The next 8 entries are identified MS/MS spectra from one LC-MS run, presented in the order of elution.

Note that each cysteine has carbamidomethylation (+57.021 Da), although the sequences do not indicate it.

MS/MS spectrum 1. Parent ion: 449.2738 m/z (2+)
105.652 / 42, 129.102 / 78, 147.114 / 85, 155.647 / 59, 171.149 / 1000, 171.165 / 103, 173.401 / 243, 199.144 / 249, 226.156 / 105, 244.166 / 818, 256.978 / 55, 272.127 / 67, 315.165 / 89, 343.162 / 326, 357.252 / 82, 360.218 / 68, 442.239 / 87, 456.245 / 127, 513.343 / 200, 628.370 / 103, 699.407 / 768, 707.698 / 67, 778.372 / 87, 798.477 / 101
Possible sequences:
* ALQDILPK [90%]
Elemental formula: C41H72N10O12
Intensity explained: 23%
Cleavages seen: 3 of 7
Peak identities: 147.114 = y1, 244.166 = y2, 357.252 = y3, 129.102 = y1-H2O, 226.156 = y2-H2O

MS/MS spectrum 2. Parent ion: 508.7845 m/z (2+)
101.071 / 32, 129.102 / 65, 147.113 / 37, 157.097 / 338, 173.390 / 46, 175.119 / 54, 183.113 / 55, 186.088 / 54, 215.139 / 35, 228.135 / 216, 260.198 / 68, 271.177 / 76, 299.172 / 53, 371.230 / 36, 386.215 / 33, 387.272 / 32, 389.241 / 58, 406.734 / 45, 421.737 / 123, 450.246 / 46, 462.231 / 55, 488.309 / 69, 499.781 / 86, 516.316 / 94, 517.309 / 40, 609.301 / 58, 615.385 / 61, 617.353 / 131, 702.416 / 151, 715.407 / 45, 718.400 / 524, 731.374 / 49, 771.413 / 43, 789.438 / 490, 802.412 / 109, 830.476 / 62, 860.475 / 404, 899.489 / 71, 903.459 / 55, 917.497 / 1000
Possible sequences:
* VGAATEVELK [99%]
Elemental formula: C44H77N11O16
Intensity explained: 77%
Cleavages seen: 9 of 9
Peak identities: 147.113 = y1, 260.198 = y2, 389.241 = y3, 488.309 = y4, 617.353 = y5, 718.400 = y6, 789.438 = y7, 860.475 = y8, 917.497 = y9, 157.097 = b2, 228.135 = b3, 299.172 = b4, 371.230 = y3-H2O, 386.215 = y7-H2O^2+, 421.737 = y8-H2O^2+, 899.489 = y9-H2O, 450.246 = y9-H2O^2+, 129.102 = a2, 271.177 = a4, 499.781 = prec-H2O^2+

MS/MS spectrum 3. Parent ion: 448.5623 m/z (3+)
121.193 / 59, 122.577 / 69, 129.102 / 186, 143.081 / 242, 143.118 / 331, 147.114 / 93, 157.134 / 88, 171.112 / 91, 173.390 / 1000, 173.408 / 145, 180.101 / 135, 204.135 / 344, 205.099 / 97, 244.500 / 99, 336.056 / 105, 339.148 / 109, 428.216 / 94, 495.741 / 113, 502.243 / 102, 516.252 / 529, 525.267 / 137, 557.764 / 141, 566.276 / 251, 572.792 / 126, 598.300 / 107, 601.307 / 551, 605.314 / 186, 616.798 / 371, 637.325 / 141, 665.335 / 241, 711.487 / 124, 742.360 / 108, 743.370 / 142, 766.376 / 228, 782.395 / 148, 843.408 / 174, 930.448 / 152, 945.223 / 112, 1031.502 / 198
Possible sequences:
* AAGITSTHGNMVGK [99%]
Elemental formula: C55H94N18O19S
Intensity explained: 38%
Cleavages seen: 9 of 13
Peak identities: 147.114 = y1, 204.135 = y2, 605.314 = y6, 742.360 = y7, 843.408 = y8, 930.448 = y9, 1031.502 = y10, 516.252 = y10^2+, 572.792 = y11^2+, 601.307 = y12^2+, 143.081 = b2, 129.102 = y1-H2O

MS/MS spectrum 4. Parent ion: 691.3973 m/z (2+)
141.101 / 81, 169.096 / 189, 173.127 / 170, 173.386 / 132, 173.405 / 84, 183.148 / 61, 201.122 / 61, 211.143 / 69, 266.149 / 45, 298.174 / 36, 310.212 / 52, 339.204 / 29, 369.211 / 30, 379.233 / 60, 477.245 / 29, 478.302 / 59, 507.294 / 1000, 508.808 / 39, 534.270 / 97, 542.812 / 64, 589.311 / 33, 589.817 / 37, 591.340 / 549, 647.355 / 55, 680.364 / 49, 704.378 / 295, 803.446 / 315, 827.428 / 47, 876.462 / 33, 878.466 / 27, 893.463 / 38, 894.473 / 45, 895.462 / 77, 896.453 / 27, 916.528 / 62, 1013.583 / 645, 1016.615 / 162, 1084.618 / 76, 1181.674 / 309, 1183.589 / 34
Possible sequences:
* SIPAPIVGIGGMAAK [99%]
Elemental formula: C62H108N16O17S
Intensity explained: 83%
Cleavages seen: 9 of 14
Peak identities: 477.245 = y5, 534.270 = y6, 647.355 = y7, 704.378 = y8, 803.446 = y9, 916.528 = y10, 1013.583 = y11, 507.294 = y11^2+, 1084.618 = y12, 542.812 = y12^2+, 1181.674 = y13, 591.340 = y13^2+, 201.122 = b2, 298.174 = b3, 369.211 = b4, 173.127 = a2, 141.101 = internal PA-CO, 169.096 = internal PA, 183.148 = internal IP-CO, 211.143 = internal IP, 266.149 = internal PAP, 310.212 = internal PIV, 379.233 = internal IPAP, 478.302 = internal PAPIV

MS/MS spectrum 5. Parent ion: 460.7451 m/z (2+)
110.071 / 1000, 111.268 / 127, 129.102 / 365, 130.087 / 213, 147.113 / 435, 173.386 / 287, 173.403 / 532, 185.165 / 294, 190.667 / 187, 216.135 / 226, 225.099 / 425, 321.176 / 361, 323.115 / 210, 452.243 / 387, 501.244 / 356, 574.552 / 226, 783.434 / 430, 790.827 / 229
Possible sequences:
* HSYLVSSK [99%]
Elemental formula: C41H65N11O13
Intensity explained: 61%
Cleavages seen: 5 of 7
Peak identities: 147.113 = y1, 321.176 = y3, 783.434 = y7, 225.099 = b2, 501.244 = b4, 129.102 = y1-H2O, 130.087 = y1-NH3, 216.135 = y2-H2O, 110.071 = imm(H)

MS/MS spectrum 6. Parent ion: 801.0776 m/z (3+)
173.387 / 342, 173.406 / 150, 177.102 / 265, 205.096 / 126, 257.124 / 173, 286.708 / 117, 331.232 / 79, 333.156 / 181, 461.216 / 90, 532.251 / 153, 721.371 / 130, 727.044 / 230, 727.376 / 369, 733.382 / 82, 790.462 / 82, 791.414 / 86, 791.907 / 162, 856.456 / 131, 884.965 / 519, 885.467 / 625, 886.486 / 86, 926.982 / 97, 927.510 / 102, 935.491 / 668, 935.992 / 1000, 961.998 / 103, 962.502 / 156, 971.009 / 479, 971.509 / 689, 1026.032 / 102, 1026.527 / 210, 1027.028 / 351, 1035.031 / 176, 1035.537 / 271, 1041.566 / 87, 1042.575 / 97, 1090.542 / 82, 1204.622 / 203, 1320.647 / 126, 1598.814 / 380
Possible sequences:
* GFQQATGIPTEMVNHSTGTLLAK [99%]
Elemental formula: C104H169N29O34S
Intensity explained: 77%
Cleavages seen: 10 of 22
Peak identities: 331.232 = y3, 790.462 = y8, 1041.566 = y10, 1598.814 = y15, 856.456 = y16^2+, 884.965 = y17^2+, 935.491 = y18^2+, 971.009 = y19^2+, 1035.031 = y20^2+, 205.096 = b2, 333.156 = b3, 461.216 = b4, 532.251 = b5, 926.982 = y18-NH3^2+, 961.998 = y19-H2O^2+, 962.502 = y19-NH3^2+, 1026.032 = y20-H2O^2+, 1026.527 = y20-NH3^2+, 1090.542 = y21-NH3^2+, 177.102 = a2, 257.124 = internal QQ, 885.467 = y17^2+ isotope, 935.992 = y18^2+ isotope, 971.509 = y19^2+ isotope, 1027.028 = y20-NH3^2+ isotope, 1035.537 = y20^2+ isotope, 1042.575 = y10 isotope

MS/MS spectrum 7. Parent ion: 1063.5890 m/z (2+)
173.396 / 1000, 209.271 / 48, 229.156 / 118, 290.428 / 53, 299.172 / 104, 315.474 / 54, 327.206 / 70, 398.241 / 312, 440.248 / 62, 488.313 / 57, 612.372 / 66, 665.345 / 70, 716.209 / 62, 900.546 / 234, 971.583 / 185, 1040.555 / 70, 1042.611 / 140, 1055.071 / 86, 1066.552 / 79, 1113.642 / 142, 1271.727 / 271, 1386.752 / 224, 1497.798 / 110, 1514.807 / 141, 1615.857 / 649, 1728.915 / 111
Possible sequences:
* VLNAITQDGTAAAGLELLLDK [99%]
Elemental formula: C93H160N24O32
Intensity explained: 66%
Cleavages seen: 11 of 20
Peak identities: 488.313 = y4, 900.546 = y8, 971.583 = y9, 1042.611 = y10, 1113.642 = y11, 1271.727 = y13, 1386.752 = y14, 1514.807 = y15, 1615.857 = y16, 1728.915 = y17, 327.206 = b3, 398.241 = b4, 612.372 = b6, 1497.798 = y15-NH3, 1066.552 = b11-H2O, 1055.071 = prec-NH3^2+, 299.172 = internal LNA

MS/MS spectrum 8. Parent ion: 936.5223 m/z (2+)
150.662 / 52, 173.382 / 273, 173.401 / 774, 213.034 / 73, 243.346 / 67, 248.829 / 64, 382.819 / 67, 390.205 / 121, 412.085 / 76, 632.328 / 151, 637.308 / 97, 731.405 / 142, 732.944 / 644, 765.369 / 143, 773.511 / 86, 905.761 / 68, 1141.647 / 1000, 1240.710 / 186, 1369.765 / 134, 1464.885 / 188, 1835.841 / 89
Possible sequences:
* LFELEVPEIASGVVEIK [90%]
Elemental formula: C87H142N18O27
Intensity explained: 39%
Cleavages seen: 4 of 16
Peak identities: 1141.647 = y11, 1240.710 = y12, 1369.765 = y13, 390.205 = b3, 632.328 = b5, 731.405 = b6

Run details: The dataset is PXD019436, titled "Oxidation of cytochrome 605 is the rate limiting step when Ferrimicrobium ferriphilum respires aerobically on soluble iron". The origin of the sample is Ferrimicrobium acidiphilum DSM 19497. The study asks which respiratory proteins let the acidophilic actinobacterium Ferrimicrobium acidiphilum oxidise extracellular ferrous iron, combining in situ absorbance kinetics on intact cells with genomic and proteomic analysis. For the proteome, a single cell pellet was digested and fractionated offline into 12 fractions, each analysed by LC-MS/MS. Experimental condition: run type: fraction series; strain: DSM 19497; material: cells; fraction: basic reverse phase fraction 01. Proteins were proteolysed with trypsin. Instrument: Orbitrap Fusion (fragmentation by HCD).